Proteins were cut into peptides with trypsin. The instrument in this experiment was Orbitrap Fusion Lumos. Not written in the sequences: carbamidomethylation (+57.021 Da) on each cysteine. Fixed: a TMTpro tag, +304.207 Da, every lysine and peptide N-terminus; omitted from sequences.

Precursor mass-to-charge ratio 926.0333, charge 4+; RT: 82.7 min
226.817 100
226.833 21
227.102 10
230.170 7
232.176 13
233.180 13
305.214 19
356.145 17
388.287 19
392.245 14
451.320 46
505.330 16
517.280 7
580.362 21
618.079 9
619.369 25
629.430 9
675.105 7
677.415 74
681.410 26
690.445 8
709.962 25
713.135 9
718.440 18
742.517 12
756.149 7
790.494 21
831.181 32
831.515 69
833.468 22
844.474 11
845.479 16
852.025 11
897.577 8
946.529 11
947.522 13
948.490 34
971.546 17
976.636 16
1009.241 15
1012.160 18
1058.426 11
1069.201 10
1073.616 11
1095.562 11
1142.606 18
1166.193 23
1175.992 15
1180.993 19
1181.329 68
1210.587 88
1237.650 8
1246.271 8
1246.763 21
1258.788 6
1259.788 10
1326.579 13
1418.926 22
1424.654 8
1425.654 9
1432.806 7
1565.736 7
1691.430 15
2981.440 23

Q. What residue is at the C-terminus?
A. The residue is lysine (K).

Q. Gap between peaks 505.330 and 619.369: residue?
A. The match is asparagine (N): gap 114.039, residue mass 114.043.

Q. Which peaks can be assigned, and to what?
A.
451.320: y1 +K
580.362: y2 +E
677.415: y3 +P
790.494: y4 +L
1418.926: y7 +PVK
709.962: y7²⁺
976.636: y9²⁺ +TK
1012.160: y10²⁺ +A
675.105: y10³⁺
1246.271: y14²⁺
831.181: y14³⁺
392.245: b1 +S
505.330: b2 +I
619.369: b3 +N
718.440: b4 +V
833.468: b5 +D
948.490: b6 +D
1095.562: b7 +F
1210.587: b8 +D
1565.736: b11 +PEE
690.445: a4
227.102: internal PE
356.145: internal PEE
629.430: internal KPV
742.517: internal PVKL
305.214: whole tag
831.515: y14³⁺ M+1
1246.763: y14²⁺ M+1

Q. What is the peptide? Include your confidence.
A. SINVDDFDPEELATKPVKLPEK (0.99)